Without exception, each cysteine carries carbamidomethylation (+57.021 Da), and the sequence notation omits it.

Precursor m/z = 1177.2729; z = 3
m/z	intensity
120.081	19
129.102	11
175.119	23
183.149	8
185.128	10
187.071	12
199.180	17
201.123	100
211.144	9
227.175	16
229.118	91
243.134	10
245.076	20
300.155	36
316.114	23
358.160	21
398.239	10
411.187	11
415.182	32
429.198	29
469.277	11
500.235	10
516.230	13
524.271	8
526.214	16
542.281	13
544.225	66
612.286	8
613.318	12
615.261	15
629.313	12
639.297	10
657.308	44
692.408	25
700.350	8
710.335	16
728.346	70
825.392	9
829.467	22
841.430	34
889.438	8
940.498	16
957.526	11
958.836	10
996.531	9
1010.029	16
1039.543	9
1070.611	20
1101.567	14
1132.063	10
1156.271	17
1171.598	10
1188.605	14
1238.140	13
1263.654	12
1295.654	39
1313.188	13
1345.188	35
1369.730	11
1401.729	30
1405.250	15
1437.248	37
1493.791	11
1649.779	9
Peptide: DLADELALVDVIEDKLKGEMM(ox)DLQHGSLFLR (prob. 0.55); alternatively DLADELALVDVIEDKLKGEM(ox)MDLQHGSLFLR (prob. 0.45)
These differ only in where the modification sits.
From protein: L-lactate dehydrogenase A chain (LDHA, P00338)
Position in protein: 43-73
Organism: Homo sapiens
Observed mass: 3528.797 Da
Peak annotations, assuming the first: 120.08 imm(F) | 175.12 y1 | 185.13 int LA | 187.07 int AD | 201.12 a2 | 229.12 b2 | 243.13 int EL | 245.08 int DE | 300.16 b3 | 316.11 int ADE | 358.16 int DEL | 415.18 b4 | 429.20 int LADE | 516.23 a5 | 526.21 b5-18 | 544.23 b5 | 629.31 a6 | 639.30 b6-18 | 657.31 b6 | 692.41 y6 | 700.35 a7 | 710.34 b7-18 | 728.35 b7 | 825.39 y14^2+ | 829.47 y7 | 841.43 b8 | 889.44 y15^2+ | 940.50 b9 | 957.53 y8 | 1010.03 y17^2+ | 1070.61 y9 | 1132.06 y19^2+ | 1171.60 parent-17^3+ | 1188.61 y20^2+ | 1238.14 y21^2+ | 1263.65 y22-64^2+ | 1295.65 y22^2+ | 1313.19 y23-64^2+ | 1345.19 y23^2+ | 1369.73 y24-64^2+ | 1401.73 y24^2+ | 1405.25 y25-64^2+ | 1437.25 y25^2+ | 1493.79 y26^2+ | 1649.78 y14

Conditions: Organism: Homo sapiens. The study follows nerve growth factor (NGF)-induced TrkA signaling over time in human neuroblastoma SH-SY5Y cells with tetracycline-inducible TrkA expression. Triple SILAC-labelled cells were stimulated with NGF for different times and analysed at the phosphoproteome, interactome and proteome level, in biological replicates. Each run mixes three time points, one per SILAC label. The digestion used trypsin. Fragmentation by HCD.